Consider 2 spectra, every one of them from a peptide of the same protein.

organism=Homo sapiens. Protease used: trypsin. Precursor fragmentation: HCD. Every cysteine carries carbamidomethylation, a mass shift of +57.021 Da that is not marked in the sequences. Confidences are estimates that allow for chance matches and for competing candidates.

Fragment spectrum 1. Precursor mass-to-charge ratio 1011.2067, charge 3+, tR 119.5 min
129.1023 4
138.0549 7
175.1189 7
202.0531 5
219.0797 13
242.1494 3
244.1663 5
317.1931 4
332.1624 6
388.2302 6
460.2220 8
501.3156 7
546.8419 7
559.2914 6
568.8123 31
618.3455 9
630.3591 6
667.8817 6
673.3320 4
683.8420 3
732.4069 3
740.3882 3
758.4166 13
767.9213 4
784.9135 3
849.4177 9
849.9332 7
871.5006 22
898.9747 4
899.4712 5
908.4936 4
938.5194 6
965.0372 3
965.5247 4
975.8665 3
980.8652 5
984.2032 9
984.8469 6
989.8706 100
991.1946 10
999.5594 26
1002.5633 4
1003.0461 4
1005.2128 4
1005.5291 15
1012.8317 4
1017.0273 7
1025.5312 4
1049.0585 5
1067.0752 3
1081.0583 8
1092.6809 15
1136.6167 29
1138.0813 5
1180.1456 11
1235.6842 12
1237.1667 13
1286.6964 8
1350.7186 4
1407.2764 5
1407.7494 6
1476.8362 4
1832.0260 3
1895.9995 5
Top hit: AM(+15.99)LQVNPEERLSIAEVVHQLQEIAAAR
P(correct): 99%
Competing matches: none
Annotation: y1 = 175.1189; b2 = 219.0797; internal-LQ = 242.1494; y3 = 317.1931; b3 = 332.1624; y4 = 388.2302; b4 = 460.2220; y5 = 501.3156; b5 = 559.2914; y10++ = 568.8123; y11++ = 618.3455; y6 = 630.3591; y12++ = 667.8817; b6 = 673.3320; b12-H2O++ = 683.8420; y13++ = 732.4069; b13-H2O++ = 740.3882; y7 = 758.4166; y14++ = 767.9213; b14++ = 784.9135; y8 = 871.5006; y25+++ = 938.5194; prec-CH4SO+++ = 989.8706; y9 = 999.5594; y18++ = 1002.5633; prec-NH3+++ = 1005.5291; b18++ = 1017.0273; b19++ = 1081.0583; y10 = 1136.6167; y21++ = 1180.1456; y11 = 1235.6842; y22++ = 1237.1667; y23++ = 1286.6964; y24++ = 1350.7186; y25++ = 1407.2764; b17 = 1895.9995

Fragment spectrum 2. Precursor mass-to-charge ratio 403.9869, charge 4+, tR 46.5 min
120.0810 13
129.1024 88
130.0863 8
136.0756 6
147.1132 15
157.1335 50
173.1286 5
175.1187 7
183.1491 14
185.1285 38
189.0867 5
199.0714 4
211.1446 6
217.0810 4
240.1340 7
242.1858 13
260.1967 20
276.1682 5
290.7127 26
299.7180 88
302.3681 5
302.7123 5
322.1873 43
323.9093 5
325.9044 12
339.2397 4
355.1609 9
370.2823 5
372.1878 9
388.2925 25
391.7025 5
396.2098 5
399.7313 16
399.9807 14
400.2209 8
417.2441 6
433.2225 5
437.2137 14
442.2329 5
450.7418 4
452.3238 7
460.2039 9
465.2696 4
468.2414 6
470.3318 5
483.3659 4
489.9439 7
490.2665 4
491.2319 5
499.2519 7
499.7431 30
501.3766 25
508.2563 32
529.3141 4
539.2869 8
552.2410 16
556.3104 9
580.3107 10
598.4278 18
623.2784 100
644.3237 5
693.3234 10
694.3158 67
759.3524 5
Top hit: KQDLAKDTDPLKLK
P(correct): 99%
Competing matches: none
Annotation: b2-H2O++ = 120.0810; y1-H2O = 129.1024; y1-NH3 = 130.0863; y1 = 147.1132; b2-NH3 = 240.1340; y2-H2O = 242.1858; y2 = 260.1967; y5++ = 299.7180; internal-PLK = 339.2397; b3-NH3 = 355.1609; y3-H2O = 370.2823; b3 = 372.1878; y3 = 388.2925; b7-NH3++ = 391.7025; prec-NH3++++ = 399.7313; prec-NH3++++ isotope = 399.9807; b7++ = 400.2209; b8-NH3++ = 442.2329; b8++ = 450.7418; internal-PLKL = 452.3238; internal-KDTD = 460.2039; y8++ = 465.2696; b4-NH3 = 468.2414; y4-H2O = 483.3659; b9-H2O++ = 499.2519; b9-NH3++ = 499.7431; y4 = 501.3766; b9++ = 508.2563; y9++ = 529.3141; b5-NH3 = 539.2869; b5 = 556.3104; y5 = 598.4278

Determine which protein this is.
Cyclin-G-associated kinase (GAK, O14976).

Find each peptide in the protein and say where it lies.
AMLQVNPEERLSIAEVVHQLQEIAAAR (294-320), KQDLAKDTDPLKLK (1206-1219).

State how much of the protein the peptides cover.
Out of 1311 residues, 41; that is 3%.